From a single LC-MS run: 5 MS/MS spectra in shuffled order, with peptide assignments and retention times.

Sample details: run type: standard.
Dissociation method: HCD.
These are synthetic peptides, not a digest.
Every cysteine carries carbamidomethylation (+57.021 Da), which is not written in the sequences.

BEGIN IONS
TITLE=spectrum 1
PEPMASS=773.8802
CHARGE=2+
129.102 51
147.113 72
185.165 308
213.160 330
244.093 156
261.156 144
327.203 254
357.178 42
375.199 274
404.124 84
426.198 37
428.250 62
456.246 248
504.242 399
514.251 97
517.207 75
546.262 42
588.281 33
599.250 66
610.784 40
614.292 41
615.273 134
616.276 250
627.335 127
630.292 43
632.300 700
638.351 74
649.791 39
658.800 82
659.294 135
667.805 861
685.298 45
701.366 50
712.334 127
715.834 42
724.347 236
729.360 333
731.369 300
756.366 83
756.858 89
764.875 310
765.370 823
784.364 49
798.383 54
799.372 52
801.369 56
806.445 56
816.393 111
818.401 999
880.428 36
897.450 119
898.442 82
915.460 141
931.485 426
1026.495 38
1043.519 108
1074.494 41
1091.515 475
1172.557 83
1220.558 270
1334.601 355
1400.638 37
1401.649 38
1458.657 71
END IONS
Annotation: 147.113 (y1), 261.156 (y2), 375.199 (y3), 504.242 (y4), 632.300 (y5), 731.369 (y6), 818.401 (y7), 931.485 (y8), 1091.515 (y9), 546.262 (y9^2+), 1220.558 (y10), 610.784 (y10^2+), 1334.601 (y11), 667.805 (y11^2+), 724.347 (y12^2+), 213.160 (b2), 327.203 (b3), 456.246 (b4), 616.276 (b5), 729.360 (b6), 816.393 (b7), 915.460 (b8), 1043.519 (b9), 1172.557 (b10), 1400.638 (b12), 129.102 (y1-H2O), 614.292 (y5-H2O), 615.273 (y5-NH3), 801.369 (y7-NH3), 1074.494 (y9-NH3), 658.800 (y11-H2O^2+), 659.294 (y11-NH3^2+), 715.834 (y12-NH3^2+), 599.250 (b5-NH3), 712.334 (b6-NH3), 798.383 (b7-H2O), 799.372 (b7-NH3), 897.450 (b8-H2O), 898.442 (b8-NH3), 1026.495 (b9-NH3), 185.165 (a2), 428.250 (a4), 588.281 (a5), 701.366 (a6), 764.875 (precursor-H2O^2+), 765.370 (precursor-NH3^2+), 244.093 (int NE), 357.178 (int LNE), 404.124 (int NEC), 517.207 (int LNEC), 1401.649 (b12 13C)
Proposed peptides:
1. VLNECLSVQENNK, 99%
RT (min): 27.5

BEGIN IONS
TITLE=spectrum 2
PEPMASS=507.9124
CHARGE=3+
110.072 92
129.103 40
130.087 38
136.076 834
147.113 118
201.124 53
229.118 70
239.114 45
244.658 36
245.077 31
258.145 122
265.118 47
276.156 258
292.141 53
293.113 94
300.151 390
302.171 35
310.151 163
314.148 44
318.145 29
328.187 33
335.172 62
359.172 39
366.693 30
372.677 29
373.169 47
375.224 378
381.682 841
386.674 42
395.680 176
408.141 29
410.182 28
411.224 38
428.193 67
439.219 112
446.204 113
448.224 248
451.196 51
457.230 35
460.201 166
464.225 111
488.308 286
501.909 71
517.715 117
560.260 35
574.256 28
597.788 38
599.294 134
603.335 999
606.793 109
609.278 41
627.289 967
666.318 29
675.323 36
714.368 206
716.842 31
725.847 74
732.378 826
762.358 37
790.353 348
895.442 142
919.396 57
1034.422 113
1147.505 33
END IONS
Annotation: 147.113 (y1), 276.156 (y2), 375.224 (y3), 488.308 (y4), 244.658 (y4^2+), 603.335 (y5), 302.171 (y5^2+), 732.378 (y6), 366.693 (y6^2+), 895.442 (y7), 448.224 (y7^2+), 606.793 (y10^2+), 675.323 (y11^2+), 725.847 (y12^2+), 310.151 (b3), 464.225 (b5), 627.289 (b6), 314.148 (b6^2+), 790.353 (b7), 395.680 (b7^2+), 919.396 (b8), 460.201 (b8^2+), 1034.422 (b9), 517.715 (b9^2+), 1147.505 (b10), 574.256 (b10^2+), 129.103 (y1-H2O), 130.087 (y1-NH3), 258.145 (y2-H2O), 714.368 (y6-H2O), 439.219 (y7-H2O^2+), 597.788 (y10-H2O^2+), 666.318 (y11-H2O^2+), 716.842 (y12-H2O^2+), 292.141 (b3-H2O), 609.278 (b6-H2O), 386.674 (b7-H2O^2+), 451.196 (b8-H2O^2+), 599.294 (a6), 762.358 (a7), 501.909 (precursor-H2O^3+), 201.124 (int DL-CO), 229.118 (int DL), 239.114 (int TH), 245.077 (int ED), 265.118 (int YE-CO), 293.113 (int YE), 318.145 (int PGY), 328.187 (int DLV), 408.141 (int YED), 457.230 (int EDLV), 110.072 (immonium H), 136.076 (immonium Y)
Proposed peptides:
1. ATHPGYYEDLVEK, 99%
RT (min): 29.0

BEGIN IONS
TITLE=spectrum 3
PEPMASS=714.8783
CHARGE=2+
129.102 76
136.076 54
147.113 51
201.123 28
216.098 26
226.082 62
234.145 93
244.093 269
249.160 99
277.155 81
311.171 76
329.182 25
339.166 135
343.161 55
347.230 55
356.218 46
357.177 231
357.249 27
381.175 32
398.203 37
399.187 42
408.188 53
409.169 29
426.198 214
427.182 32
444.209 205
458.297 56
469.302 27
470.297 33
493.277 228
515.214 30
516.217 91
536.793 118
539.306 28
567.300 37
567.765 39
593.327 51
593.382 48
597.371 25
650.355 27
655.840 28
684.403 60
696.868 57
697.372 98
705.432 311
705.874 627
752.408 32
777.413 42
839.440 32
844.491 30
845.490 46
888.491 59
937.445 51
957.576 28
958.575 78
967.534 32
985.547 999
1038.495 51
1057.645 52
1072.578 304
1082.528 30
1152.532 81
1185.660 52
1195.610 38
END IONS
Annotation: 147.113 (y1), 234.145 (y2), 347.230 (y3), 597.371 (y5), 684.403 (y6), 888.491 (y8), 985.547 (y9), 493.277 (y9^2+), 1072.578 (y10), 536.793 (y10^2+), 1185.660 (y11), 650.355 (y12^2+), 244.093 (b2), 357.177 (b3), 444.209 (b4), 1082.528 (b10), 1195.610 (b11), 129.102 (y1-H2O), 967.534 (y9-H2O), 226.082 (b2-H2O), 339.166 (b3-H2O), 426.198 (b4-H2O), 427.182 (b4-NH3), 216.098 (a2), 329.182 (a3), 705.874 (precursor-H2O^2+), 201.123 (int LS)
Proposed peptides:
1. ENLSPGFSHLLSK, 99%
RT (min): 37.1

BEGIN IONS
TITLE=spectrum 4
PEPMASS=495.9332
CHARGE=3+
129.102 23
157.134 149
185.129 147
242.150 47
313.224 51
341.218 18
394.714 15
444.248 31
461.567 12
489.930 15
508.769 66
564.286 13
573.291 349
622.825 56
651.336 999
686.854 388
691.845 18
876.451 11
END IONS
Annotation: 394.714 (y6^2+), 444.248 (y7^2+), 508.769 (y8^2+), 573.291 (y9^2+), 622.825 (y10^2+), 651.336 (y11^2+), 686.854 (y12^2+), 185.129 (b2), 242.150 (b3), 341.218 (b4), 564.286 (y9-H2O^2+), 157.134 (a2), 313.224 (a4), 489.930 (precursor-H2O^3+)
Proposed peptides:
1. LAGVEEVSCLRPR, 99%
RT (min): 32.0

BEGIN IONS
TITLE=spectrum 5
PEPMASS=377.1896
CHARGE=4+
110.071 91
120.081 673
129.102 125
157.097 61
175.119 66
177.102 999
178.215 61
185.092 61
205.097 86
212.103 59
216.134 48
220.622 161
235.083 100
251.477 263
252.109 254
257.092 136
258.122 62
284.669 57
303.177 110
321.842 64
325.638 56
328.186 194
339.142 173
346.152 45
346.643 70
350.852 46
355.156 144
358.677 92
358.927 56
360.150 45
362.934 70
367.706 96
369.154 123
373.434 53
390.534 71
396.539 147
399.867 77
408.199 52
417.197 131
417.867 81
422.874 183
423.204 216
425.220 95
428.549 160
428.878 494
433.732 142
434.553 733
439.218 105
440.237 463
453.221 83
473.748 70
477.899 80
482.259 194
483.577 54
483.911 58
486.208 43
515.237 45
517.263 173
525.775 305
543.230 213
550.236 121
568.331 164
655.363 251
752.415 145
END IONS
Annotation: 175.119 (y1), 303.177 (y2), 440.237 (y3), 220.622 (y3^2+), 568.331 (y4), 284.669 (y4^2+), 655.363 (y5), 328.186 (y5^2+), 752.415 (y6), 251.477 (y6^3+), 433.732 (y7^2+), 482.259 (y8^2+), 321.842 (y8^3+), 525.775 (y9^2+), 350.852 (y9^3+), 396.539 (y10^3+), 434.553 (y11^3+), 483.577 (y12^3+), 362.934 (y12^4+), 205.097 (b2), 543.230 (b5), 367.706 (y6-H2O^2+), 425.220 (y7-NH3^2+), 473.748 (y8-NH3^2+), 517.263 (y9-NH3^2+), 369.154 (b7-NH3^2+), 177.102 (a2), 515.237 (a5), 157.097 (int SP-CO), 185.092 (int SP), 212.103 (int PN), 216.134 (int SK), 252.109 (int NH), 339.142 (int NHS), 486.208 (int FNHS), 110.071 (immonium H), 120.081 (immonium F), 483.911 (y12^3+ 13C)
Proposed peptides:
1. GFNHSPNPSKHQR, 99%
RT (min): 9.6